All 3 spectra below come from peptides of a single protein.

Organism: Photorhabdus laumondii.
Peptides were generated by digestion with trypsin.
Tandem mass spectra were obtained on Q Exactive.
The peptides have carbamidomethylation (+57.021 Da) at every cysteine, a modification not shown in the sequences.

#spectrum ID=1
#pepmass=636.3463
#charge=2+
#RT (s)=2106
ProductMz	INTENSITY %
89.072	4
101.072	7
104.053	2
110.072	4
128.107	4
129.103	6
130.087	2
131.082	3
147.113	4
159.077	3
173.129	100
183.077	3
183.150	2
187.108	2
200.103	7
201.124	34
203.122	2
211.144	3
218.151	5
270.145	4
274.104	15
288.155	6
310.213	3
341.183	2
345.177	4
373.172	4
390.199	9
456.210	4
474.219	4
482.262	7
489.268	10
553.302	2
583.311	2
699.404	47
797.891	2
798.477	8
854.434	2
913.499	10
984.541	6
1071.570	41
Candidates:
1. TVSADVPIVGDAK (99%)
Peak assignments: y1-H2O = 129.103, y1-NH3 = 130.087, int SA-CO = 131.082, y1 = 147.113, int SA = 159.077, a2 = 173.129, int PI-CO = 183.150, int VS = 187.108, b2 = 201.124, int PI = 211.144, y2 = 218.151, b3-H2O = 270.145, int SAD = 274.104, b3 = 288.155, int VPI = 310.213, b4-H2O = 341.183, y4-NH3 = 373.172, y4 = 390.199, b5-H2O = 456.210, b5 = 474.219, int PIVGD = 482.262, y5 = 489.268, int PIVGDA = 553.302, y7 = 699.404, y8 = 798.477, y9 = 913.499, y10 = 984.541, y11 = 1071.570

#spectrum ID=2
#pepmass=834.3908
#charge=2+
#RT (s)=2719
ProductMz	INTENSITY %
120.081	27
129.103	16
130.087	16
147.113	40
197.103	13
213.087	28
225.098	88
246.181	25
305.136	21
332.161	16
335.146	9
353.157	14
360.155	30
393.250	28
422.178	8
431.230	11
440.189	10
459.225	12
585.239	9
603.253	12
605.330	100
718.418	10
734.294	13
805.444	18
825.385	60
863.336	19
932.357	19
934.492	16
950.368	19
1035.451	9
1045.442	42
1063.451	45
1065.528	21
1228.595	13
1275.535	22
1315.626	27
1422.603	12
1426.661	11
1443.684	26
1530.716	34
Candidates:
1. HSQSYMESLPDFVK (99%)
Peak assignments: Imm-F = 120.081, y1-H2O = 129.103, y1-NH3 = 130.087, y1 = 147.113, a2 = 197.103, int PD = 213.087, b2 = 225.098, y2 = 246.181, b3-H2O = 335.146, b3 = 353.157, int PDF = 360.155, y3 = 393.250, b4-H2O = 422.178, b4 = 440.189, int PDFV = 459.225, b5-H2O = 585.239, b5 = 603.253, y5 = 605.330, y6 = 718.418, b6 = 734.294, y7 = 805.444, precursor-H2O²⁺ = 825.385, b7 = 863.336, b8-H2O = 932.357, y8 = 934.492, b8 = 950.368, a9 = 1035.451, b9-H2O = 1045.442, b9 = 1063.451, y9 = 1065.528, y10 = 1228.595, b11 = 1275.535, y11 = 1315.626, b12 = 1422.603, y12-NH3 = 1426.661, y12 = 1443.684, y13 = 1530.716

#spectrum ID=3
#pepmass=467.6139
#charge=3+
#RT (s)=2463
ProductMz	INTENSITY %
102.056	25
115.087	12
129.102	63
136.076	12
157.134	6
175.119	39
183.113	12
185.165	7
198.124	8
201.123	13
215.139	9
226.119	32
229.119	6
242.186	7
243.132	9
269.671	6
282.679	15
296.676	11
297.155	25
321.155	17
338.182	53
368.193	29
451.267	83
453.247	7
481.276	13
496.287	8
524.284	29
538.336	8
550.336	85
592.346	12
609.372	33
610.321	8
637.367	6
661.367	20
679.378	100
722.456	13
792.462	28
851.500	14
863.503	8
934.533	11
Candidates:
1. IKPQAAIEVLYR (98%)
Peak assignments: Imm-E = 102.056, Imm-Y = 136.076, y1 = 175.119, int PQ-CO = 198.124, int EV-CO = 201.123, int IE-CO = 215.139, int PQ = 226.119, int EV = 229.119, b2 = 242.186, int IE = 243.132, b5²⁺ = 269.671, b6-NH3²⁺ = 296.676, int PQA = 297.155, y2-NH3 = 321.155, y2 = 338.182, int PQAA = 368.193, y3 = 451.267, int PQAAI = 481.276, b5 = 538.336, y4 = 550.336, b6-NH3 = 592.346, b6 = 609.372, int PQAAIE = 610.321, y5-H2O = 661.367, y5 = 679.378, b7 = 722.456, y6 = 792.462, b8 = 851.500, y7 = 863.503, y8 = 934.533

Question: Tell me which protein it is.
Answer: Acetolactate synthase (ilvI, A0A6L9JLB0).

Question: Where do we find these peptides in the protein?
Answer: TVSADVPIVGDAK (313-325), IKPQAAIEVLYR (372-383), HSQSYMESLPDFVK (493-506).

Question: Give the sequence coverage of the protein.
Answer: 39 out of 575 residues (7%).